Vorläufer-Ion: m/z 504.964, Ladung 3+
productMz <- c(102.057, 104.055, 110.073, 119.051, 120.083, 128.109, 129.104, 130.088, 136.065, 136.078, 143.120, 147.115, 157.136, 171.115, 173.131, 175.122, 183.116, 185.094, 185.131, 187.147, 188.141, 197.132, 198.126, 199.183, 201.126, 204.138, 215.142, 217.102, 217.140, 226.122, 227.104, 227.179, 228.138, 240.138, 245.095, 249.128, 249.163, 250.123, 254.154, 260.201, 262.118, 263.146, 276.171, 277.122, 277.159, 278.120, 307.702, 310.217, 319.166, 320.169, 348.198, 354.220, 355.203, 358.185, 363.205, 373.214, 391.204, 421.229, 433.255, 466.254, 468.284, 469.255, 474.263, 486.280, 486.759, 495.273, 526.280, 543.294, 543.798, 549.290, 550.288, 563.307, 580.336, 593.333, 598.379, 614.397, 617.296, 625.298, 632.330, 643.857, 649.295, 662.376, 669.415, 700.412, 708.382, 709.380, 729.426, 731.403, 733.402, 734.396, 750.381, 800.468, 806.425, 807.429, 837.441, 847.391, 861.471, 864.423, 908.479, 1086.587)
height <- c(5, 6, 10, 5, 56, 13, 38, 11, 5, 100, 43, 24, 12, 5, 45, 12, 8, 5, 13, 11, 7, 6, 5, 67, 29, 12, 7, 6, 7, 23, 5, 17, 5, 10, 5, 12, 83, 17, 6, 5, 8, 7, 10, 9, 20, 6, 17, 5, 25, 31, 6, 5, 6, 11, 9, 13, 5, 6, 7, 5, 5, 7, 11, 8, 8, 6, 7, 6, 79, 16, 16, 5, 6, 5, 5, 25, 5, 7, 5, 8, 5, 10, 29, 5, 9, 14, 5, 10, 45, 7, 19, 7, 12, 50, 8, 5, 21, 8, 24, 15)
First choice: IITVPQKGELQMR [99%]
Modified residues: none
Share of listed intensity explained: 18%
Backbone bonds with an ion: 6 of 12
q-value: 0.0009
Protein: Nuclease SbcCD subunit D (sbcD, A0A2X0QUS5)
Species: Brochothrix thermosphacta
Observed mass: 1511.870 Da
Peak assignments: 543.798: y9^2 | 199.183: a2 | 861.471: y7 | 227.179: b2 | 1086.587: y9 | 175.122: y1 | 358.185: y6-H2O^2 | 486.759: y8-NH3^2 | 643.857: y11^2 | 104.055: imm. M | 495.273: y8^2 | 310.217: b3-H2O | 593.333: y10^2 | 102.057: imm. E

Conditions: Experimental condition: material: bacterial cells; medium: meat simulation medium; time: exponential growth phase. Protein digestion was performed with trypsin. Instrument: Q Exactive HF-X (fragmentation by HCD).